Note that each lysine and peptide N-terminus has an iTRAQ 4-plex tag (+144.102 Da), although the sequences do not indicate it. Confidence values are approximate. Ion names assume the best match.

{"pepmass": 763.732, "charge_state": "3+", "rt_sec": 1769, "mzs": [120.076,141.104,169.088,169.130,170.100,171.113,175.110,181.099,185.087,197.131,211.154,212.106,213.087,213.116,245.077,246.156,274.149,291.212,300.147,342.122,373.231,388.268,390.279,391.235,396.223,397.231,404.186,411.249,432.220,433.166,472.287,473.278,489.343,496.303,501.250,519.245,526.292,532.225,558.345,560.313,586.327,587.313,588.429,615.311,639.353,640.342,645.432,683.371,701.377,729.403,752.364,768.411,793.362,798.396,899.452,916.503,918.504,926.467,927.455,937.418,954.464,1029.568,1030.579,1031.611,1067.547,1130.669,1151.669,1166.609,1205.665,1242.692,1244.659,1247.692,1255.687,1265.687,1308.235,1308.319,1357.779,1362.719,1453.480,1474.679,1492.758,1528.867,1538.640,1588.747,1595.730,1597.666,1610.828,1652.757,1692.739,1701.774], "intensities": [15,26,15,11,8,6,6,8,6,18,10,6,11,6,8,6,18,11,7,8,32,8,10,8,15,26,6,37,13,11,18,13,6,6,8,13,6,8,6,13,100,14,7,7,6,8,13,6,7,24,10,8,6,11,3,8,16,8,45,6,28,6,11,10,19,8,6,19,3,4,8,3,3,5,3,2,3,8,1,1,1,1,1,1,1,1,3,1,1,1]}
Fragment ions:
y3 411.249
y4 526.292
y5 639.353
y6 768.411
y8 954.464
y9 1067.547
y10 1166.609
y11 1265.687
y12 1362.719
b1 274.149
b2 373.231
b3 472.287
b4 586.327
b5 683.371
b6 798.396
b7 927.455
y8-NH3 937.418
y11-H2O 1247.692
y14-H2O 1588.747
a1 246.156
a7 899.452
internal-PV-CO 169.130
internal-IG 171.113
internal-PV 197.131
internal-NP 212.106
internal-PD 213.087
internal-DE 245.077
Putative peptide: EVVNPDEPVVIGEELDHVR (prob. 99%)
Modifications: only the fixed ones
Elemental formula: C97[13C]3H161N26[15N]O34
Theoretical neutral mass: 2288.1770 Da
Explained intensity: 47%
Cleavages seen: 15 of 18
Species: Corchorus olitorius
Precursor neutral mass: 2288.174 Da
Stretches of unproven order: G12-E13, H17-R19

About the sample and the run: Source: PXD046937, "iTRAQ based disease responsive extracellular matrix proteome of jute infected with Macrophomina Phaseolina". The sample material stems from Corchorus olitorius. The study asks how the extracellular matrix (cell wall) proteome of jute seedlings changes over time after infection with the stem rot fungus Macrophomina phaseolina. An uninfected control and samples taken at 24, 48 and 96 hours post infection were labelled with iTRAQ 4-plex, pooled, split by SCX into eight fractions and analysed by LC-MS/MS, with four biological replicates described. The sample: run type: fraction series; material: seedling extracellular matrix; extract: CaCl2-extracted cell wall proteins; itraq mix: uninfected control (114), Macrophomina phaseolina infected 24 h (115), 48 h (116), 96 h (117); fraction: SCX fraction 7. Protease for the digest: trypsin. MS instrument: TripleTOF 6600.